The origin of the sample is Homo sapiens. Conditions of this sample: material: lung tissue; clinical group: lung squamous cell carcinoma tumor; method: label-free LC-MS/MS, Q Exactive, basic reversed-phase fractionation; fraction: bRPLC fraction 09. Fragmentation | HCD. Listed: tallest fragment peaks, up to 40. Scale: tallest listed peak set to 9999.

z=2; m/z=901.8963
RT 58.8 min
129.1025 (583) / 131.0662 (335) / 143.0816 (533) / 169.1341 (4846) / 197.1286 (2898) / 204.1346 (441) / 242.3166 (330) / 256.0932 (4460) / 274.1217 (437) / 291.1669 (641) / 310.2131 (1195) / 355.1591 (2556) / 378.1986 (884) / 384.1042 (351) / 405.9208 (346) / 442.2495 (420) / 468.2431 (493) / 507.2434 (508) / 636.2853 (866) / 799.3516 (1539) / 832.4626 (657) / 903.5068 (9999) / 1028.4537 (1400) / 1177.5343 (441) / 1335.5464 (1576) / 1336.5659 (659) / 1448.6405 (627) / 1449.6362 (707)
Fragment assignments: 204.13 = y2 +GK, 291.17 = y3 +S, 378.20 = y4 +S, 507.24 = y5 +E, 636.29 = y6 +E, 799.35 = y7 +Y, 1028.45 = y9 +TQ, 1335.55 = y11 +C(cam)F, 1448.64 = y12 +L, 256.09 = b2 +(carb)-DP, 355.16 = b3 +V, 468.24 = b4 +L, 129.10 = y1-18, 310.21 = int. PVL, 1449.64 = y12 M+1
Top candidate: (carb)-DPVLC(cam)FTQYEESSGK (0.99)
Modifications: carbamylation on the N-terminus and carbamidomethylation on C5
Calculated mass: 1801.7829 Da
Error: -2.7 ppm
Share of listed intensity explained: 45%
Bonds covered: 10 of 14
Species: Homo sapiens
Order not fixed by the main ion series: D1-P2, C5-F6, T7-Q8, G14-K15